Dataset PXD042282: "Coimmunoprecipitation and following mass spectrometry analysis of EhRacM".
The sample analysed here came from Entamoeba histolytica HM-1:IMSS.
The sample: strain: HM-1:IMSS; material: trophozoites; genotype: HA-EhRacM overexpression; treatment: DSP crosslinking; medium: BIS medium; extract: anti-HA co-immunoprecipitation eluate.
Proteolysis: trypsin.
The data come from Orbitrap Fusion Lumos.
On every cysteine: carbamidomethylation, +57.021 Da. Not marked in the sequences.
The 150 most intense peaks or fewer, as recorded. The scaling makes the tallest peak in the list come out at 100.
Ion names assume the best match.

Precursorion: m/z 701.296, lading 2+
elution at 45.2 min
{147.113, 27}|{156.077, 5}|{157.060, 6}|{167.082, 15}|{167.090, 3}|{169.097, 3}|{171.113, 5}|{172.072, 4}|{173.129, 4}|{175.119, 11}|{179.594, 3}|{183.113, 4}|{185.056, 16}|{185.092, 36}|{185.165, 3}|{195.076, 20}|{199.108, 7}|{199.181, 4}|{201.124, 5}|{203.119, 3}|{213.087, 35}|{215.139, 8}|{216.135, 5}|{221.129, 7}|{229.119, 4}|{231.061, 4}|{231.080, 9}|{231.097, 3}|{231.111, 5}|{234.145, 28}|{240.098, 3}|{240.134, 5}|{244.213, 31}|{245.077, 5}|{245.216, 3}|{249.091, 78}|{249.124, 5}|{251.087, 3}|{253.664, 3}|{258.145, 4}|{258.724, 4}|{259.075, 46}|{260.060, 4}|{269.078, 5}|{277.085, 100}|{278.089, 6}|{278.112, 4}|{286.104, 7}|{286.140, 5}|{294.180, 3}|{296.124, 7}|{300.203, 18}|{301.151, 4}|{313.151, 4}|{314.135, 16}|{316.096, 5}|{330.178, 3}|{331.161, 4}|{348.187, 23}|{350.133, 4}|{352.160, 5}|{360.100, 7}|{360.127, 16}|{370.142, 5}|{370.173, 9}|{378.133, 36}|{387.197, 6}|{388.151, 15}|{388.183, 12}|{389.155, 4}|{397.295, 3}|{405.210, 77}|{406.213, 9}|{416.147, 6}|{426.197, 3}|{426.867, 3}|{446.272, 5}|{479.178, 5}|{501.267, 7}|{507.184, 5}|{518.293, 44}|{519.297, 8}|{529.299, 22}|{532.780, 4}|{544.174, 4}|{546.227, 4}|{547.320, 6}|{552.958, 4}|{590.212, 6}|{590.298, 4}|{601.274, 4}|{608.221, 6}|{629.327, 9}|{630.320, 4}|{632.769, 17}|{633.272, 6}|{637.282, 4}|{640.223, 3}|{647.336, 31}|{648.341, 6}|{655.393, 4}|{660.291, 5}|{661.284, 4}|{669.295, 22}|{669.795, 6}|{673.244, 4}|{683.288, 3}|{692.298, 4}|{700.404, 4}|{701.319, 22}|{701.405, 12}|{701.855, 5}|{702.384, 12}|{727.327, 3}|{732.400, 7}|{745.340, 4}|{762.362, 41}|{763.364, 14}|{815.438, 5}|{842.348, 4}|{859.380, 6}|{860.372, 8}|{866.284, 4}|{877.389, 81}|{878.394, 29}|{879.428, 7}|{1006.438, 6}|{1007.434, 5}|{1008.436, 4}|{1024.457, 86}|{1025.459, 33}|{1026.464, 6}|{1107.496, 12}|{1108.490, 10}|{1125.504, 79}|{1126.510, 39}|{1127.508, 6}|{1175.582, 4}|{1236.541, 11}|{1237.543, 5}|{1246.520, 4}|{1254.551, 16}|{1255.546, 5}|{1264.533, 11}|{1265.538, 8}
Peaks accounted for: 147.113 (y1), 234.145 (y2), 348.187 (y3), 405.210 (y4), 518.293 (y5), 647.336 (y6), 762.362 (y7), 877.389 (y8), 1024.457 (y9), 1125.504 (y10), 1254.551 (y11), 277.085 (b2), 378.133 (b3), 640.223 (b5), 216.135 (y2-H2O), 330.178 (y3-H2O), 331.161 (y3-NH3), 387.197 (y4-H2O), 388.183 (y4-NH3), 501.267 (y5-NH3), 629.327 (y6-H2O), 745.340 (y7-NH3), 859.380 (y8-H2O), 1006.438 (y9-H2O), 1107.496 (y10-H2O), 1236.541 (y11-H2O), 213.087 (b2-CH4SO), 259.075 (b2-H2O), 314.135 (b3-CH4SO), 866.284 (b7-H2O), 249.091 (a2), 669.295 (precursor-CH4SO++), 171.113 (int LG), 172.072 (int GN), 221.129 (int TF-CO), 231.061 (int DD), 231.097 (int ET), 231.111 (int TF-H2O), 245.077 (int DE), 249.124 (int TF), 479.178 (int TFDD), 278.089 (b2 13C), 406.213 (y4 13C), 519.297 (y5 13C), 648.341 (y6 13C), 669.795 (precursor-CH4SO++ 13C), 763.364 (y7 13C), 878.394 (y8 13C), 1007.434 (y9-H2O 13C), 1008.436 (y9-H2O 13C2), 1025.459 (y9 13C), 1026.464 (y9 13C2), 1108.490 (y10-H2O 13C), 1126.510 (y10 13C), 1127.508 (y10 13C2), 1237.543 (y11-H2O 13C), 1255.546 (y11 13C)
ID: M[+15.9949]ETFDDELGNSK - confident, 99%
PTMs: oxidation on M1 | Formula: C57H88N14O25S | Theoretical neutral mass: 1400.5766 Da | Intensity explained: 66% | Protein match: Copine, putative (EHI_140260, C4M474) | Protein positions: 221-232 | Order not fixed by the main ion series: none